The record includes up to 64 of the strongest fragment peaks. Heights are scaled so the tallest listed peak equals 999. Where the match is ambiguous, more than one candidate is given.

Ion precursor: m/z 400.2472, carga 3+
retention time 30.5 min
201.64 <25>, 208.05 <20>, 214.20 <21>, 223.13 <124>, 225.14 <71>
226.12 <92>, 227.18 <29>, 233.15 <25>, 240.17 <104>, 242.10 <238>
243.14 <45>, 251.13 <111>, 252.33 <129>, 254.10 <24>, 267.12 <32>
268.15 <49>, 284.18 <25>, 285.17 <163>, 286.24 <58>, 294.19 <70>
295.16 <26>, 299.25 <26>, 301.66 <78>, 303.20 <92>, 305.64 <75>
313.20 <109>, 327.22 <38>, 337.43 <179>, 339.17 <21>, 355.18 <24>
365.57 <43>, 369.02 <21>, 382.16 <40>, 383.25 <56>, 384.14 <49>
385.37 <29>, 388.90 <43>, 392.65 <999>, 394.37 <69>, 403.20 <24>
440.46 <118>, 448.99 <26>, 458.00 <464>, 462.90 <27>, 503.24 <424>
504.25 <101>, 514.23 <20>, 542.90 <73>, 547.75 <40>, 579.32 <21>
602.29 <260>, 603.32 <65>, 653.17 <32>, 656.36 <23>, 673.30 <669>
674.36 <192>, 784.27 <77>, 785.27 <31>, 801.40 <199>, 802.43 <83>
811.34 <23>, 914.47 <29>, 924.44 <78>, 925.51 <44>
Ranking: {"NGIIQAVTVKR": 0.99}
Elemental formula: C52H95N17O15 | Monoisotopic mass: 1197.7194 Da | Precursor error: +0.3 ppm | Intensity explained: 61% | Backbone bonds with an ion: 8 of 10 | Protein match: Uncharacterized protein YceH (yceH, O34833) | Taxon: Bacillus subtilis | Neutral mass: 1197.720 Da | Order not shown by the fragments: T8-V9, K10-R11
Fragment assignments: 252.33 -> y4^2, 285.17 -> b3 or y2-H2O, 301.66 -> y5^2, 303.20 -> y2, 392.65 -> y7-H2O^2 or y7-NH3^2, 458.00 -> y8^2, 503.24 -> y4, 504.25 -> y4 M+1, 514.23 -> y9^2, 542.90 -> y10^2, 602.29 -> y5, 603.32 -> y5 M+1, 673.30 -> y6, 674.36 -> y6 M+1, 801.40 -> y7, 802.43 -> y7 M+1, 914.47 -> y8

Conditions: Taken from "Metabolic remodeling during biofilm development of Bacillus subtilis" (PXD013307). In terms of species, the sample is from Bacillus subtilis subsp. subtilis NCIB 3610 = ATCC 6051 = DSM 10. Sample details: strain: NCIB 3610; material: pellicle biofilm cells; time: 28 h. The digestion used trypsin. Fragmentation used: HCD. Fragment tolerance: 0.5 m/z.